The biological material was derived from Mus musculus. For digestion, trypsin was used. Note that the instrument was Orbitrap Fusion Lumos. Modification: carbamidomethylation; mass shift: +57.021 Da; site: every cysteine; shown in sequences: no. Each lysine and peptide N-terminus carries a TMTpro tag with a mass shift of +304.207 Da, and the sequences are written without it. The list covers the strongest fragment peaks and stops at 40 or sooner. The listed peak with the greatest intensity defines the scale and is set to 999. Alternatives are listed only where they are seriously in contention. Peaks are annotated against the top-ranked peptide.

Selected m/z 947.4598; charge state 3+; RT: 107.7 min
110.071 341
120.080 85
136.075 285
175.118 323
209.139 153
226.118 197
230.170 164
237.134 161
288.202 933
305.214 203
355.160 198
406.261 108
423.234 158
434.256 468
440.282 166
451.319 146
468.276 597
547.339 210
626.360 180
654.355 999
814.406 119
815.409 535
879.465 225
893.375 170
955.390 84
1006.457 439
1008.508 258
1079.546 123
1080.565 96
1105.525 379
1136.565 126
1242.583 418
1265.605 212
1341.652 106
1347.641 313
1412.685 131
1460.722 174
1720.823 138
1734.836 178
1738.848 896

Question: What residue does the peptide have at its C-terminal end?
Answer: Arginine (R).

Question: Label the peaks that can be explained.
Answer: 175.118 y1, 288.202 y2, 893.375 y7, 1006.457 y8, 1105.525 y9, 1242.583 y10, 1341.652 y11, 1412.685 y12, 468.276 b1, 654.355 b2, 879.465 b4, 1008.508 b5, 1079.546 b6, 1136.565 b7, 1265.605 b8, 440.282 a1, 626.360 a2, 209.139 int. VH-CO, 226.118 int. PQ, 237.134 int. VH, 355.160 int. PQE, 110.071 imm(H), 136.075 imm(Y), 305.214 intact tag

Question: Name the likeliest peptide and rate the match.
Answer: YWPQEAGEYAVHVLCNSEDIR
ID confidence: firm, 99%

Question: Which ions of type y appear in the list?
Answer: y1, y2, y7, y8, y9, y10, y11 and y12.

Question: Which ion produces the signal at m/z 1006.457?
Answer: m/z 1006.457 represents y8, namely the last 8 residues (LCNSEDIR), charge 1+.

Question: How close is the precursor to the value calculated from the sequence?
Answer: Calculated m/z 947.4593 implies an error of +0.5 ppm.